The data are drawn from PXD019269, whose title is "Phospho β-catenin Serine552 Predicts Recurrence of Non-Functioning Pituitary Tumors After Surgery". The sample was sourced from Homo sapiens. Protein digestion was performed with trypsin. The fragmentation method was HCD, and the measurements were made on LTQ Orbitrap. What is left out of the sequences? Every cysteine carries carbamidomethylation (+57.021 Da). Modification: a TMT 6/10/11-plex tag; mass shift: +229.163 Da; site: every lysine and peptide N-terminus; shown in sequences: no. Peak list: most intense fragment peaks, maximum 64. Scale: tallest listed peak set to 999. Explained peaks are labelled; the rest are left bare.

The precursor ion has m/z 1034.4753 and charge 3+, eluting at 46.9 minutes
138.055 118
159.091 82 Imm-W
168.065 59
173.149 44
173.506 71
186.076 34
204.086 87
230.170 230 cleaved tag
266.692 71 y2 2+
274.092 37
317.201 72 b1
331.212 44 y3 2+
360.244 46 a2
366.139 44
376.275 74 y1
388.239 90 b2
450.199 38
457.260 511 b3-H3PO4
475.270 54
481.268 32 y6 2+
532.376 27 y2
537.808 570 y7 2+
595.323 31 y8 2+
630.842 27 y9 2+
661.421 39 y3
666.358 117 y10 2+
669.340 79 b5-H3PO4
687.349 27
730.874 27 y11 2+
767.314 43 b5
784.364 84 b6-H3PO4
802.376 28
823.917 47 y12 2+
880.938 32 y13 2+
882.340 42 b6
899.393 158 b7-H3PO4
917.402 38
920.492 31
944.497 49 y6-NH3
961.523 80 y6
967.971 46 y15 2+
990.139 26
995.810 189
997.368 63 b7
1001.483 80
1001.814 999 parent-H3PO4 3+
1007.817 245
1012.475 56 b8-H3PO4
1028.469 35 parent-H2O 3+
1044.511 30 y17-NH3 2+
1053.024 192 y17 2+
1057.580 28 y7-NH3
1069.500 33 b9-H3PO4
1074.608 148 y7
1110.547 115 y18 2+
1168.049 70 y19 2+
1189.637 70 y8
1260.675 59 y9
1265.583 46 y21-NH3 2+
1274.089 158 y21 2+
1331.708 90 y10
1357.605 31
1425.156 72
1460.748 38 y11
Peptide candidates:
* SAS[+79.9663]PDDDLGSSNWEAADLGNEERK | 99%
Mods: phosphorylation on S3 | Formula: C120[13C]8H200N33[15N]2O52P | Calculated monoisotopic mass: 3100.4028 Da | Error: +0.4 ppm | Explained intensity: 79% | Cleavages seen: 18 of 23 | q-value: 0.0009 | Source protein: Small acidic protein (SMAP, O00193)